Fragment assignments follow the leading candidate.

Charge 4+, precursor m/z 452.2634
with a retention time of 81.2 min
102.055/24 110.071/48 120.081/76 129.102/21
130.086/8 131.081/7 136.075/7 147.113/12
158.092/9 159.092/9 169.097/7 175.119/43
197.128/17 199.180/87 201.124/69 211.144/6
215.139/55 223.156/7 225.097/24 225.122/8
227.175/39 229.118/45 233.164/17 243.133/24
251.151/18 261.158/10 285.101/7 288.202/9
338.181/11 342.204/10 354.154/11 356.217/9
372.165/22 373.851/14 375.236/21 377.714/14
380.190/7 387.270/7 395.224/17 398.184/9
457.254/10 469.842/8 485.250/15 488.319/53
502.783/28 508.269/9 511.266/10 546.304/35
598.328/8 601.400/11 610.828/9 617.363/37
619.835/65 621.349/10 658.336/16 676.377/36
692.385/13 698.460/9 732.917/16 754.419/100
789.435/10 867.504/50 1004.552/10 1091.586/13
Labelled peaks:
102.055 → imm. E
110.071 → imm. H
120.081 → imm. F
158.092 → y_1-NH3
175.119 → y_1
199.180 → internal-LL-CO
201.124 → a_2
215.139 → internal-EL-CO
223.156 → internal-HL-CO
225.097 → internal-SH
225.122 → internal-EL-H2O
227.175 → internal-LL
229.118 → b_2
233.164 → internal-IF-CO
243.133 → internal-EL
251.151 → internal-HL
261.158 → internal-IF
288.202 → y_2
338.181 → internal-SHL
342.204 → b_3
354.154 → internal-FSH-H2O
356.217 → internal-ELL
372.165 → internal-FSH
375.236 → y_3
377.714 → y_6++
380.190 → internal-LHE
485.250 → internal-IFSH
488.319 → y_4
502.783 → y_8++
546.304 → y_9++
610.828 → y_10-H2O++
617.363 → y_5
619.835 → y_10++
676.377 → y_11++
732.917 → y_12++
754.419 → y_6
867.504 → y_7
1004.552 → y_8
1091.586 → y_9
Top candidate: VELLIFSHLHELSLR
Confidence: confident
PTMs: none; Chemical formula: C84H136N22O22; Precursor error: +2.5 ppm; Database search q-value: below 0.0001; Protein match: ATP-binding cassette sub-family B member 6 (ABCB6, Q9NP58); Stretches of unproven order: V1-E2

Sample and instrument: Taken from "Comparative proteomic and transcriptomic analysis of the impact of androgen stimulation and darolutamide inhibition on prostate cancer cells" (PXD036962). The material is from Homo sapiens. Sample conditions: strain: VCaP; material: prostate cancer cell line. Protease for the digest: trypsin. How were the spectra acquired? On Q Exactive Plus, using HCD.